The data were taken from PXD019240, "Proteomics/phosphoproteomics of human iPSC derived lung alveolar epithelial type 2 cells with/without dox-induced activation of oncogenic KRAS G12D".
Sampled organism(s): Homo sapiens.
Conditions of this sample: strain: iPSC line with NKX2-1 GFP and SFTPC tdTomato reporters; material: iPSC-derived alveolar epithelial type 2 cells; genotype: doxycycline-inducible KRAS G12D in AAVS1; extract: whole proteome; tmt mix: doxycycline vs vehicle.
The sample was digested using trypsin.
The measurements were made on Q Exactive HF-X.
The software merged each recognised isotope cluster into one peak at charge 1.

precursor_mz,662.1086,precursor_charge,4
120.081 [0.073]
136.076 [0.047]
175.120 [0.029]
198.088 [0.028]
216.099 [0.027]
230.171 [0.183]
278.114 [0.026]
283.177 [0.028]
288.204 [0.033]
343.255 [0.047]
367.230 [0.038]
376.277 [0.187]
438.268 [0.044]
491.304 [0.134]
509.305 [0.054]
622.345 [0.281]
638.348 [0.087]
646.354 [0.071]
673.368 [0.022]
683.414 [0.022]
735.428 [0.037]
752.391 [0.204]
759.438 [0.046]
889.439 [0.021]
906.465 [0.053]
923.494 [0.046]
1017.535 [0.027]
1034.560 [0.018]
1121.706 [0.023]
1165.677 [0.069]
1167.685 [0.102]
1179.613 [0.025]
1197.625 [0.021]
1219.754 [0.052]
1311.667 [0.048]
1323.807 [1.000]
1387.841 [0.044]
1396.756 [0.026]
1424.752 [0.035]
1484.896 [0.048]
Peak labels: 376.277 is y1+, 491.304 is y2+, 622.345 is y3+, 735.428 is y4+, 1034.560 is b8+, 1197.625 is b9+, 1311.667 is b10+, 1424.752 is b11+, 1017.535 is b8-NH3+, 1179.613 is b9-H2O+, 1396.756 is a11+, 136.076 is imm. Y, 230.171 is cleaved tag
Top candidate: HAAENPGK[TMT6plex]YNILGTNTIMDK[TMT6plex] (prob. 0.90)
PTMs: a TMT 6/10/11-plex tag on K8 and a TMT 6/10/11-plex tag on K20
Chemical formula: C110[13C]8H191N29[15N]2O35S
Precursor mass error: +0.2 ppm
Explained intensity: 31%
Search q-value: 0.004
Source protein: Heterogeneous nuclear ribonucleoprotein U (HNRNPU, Q00839)
Position in protein: 517-536
Neutral mass: 2644.405 Da
Stretches of unproven order: H1-K8, L12-T16